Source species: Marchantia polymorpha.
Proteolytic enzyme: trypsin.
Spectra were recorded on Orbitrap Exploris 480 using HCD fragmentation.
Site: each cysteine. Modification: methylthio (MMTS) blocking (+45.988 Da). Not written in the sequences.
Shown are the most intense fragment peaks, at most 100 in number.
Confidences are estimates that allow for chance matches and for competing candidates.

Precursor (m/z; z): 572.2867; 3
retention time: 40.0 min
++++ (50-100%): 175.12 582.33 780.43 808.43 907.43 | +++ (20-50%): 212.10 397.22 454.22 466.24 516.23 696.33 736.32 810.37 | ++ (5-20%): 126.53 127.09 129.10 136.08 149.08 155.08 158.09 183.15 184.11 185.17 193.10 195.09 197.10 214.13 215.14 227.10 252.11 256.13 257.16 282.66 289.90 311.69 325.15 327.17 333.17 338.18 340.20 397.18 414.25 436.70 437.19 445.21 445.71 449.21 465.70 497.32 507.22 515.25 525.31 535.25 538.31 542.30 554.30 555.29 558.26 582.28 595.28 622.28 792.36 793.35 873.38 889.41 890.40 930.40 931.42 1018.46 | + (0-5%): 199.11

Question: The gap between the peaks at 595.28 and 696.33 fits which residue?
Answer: A residue mass of 101.05, that of threonine (T), matches the observed gap of 101.05.

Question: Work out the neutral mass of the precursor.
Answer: M = (m/z − 1.00728) × 3 = 1713.838 Da.

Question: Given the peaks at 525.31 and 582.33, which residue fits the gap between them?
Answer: With a residue mass of 57.02, glycine (G) matches the gap of 57.02.

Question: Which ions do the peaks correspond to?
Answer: 127.09 GP-CO internal, 136.08 imm. Y, 155.08 GP internal, 158.09 y1-NH3, 175.12 y1, 184.11 PN-CO internal, 197.10 b2-NH3, 199.11 PE-CO internal, 212.10 PN internal, 214.13 b2, 215.14 IT internal, 227.10 PE internal, 256.13 TGP internal, 282.66 b6-H2O++, 338.18 y2, 340.20 b7++, 397.18 y6-NH3++, 445.21 y7-H2O++, 445.71 y7-NH3++, 449.21 y3-NH3, 454.22 y7++, 466.24 y3, 497.32 a5, 525.31 b5, 558.26 y9-H2O++, 582.33 b6, 595.28 y4, 696.33 y5, 780.43 a8, 792.36 y6-H2O, 793.35 y6-NH3, 808.43 b8, 810.37 y6, 889.41 y7-H2O, 890.40 y7-NH3, 907.43 y7, 1018.46 y8-H2O

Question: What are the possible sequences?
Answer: {"GRPITGPEPNTEQYR": 0.99}

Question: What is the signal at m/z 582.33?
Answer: The ion observed at m/z 582.33 is b6. It represents the first 6 residues (GRPITG), charge 1+.

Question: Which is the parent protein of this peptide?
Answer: t-SNARE coiled-coil homology domain-containing protein (Mp_7g06700, A0AAF6BWV0), residues 336 to 350; the same sequence is also encoded elsewhere (other genes: 1).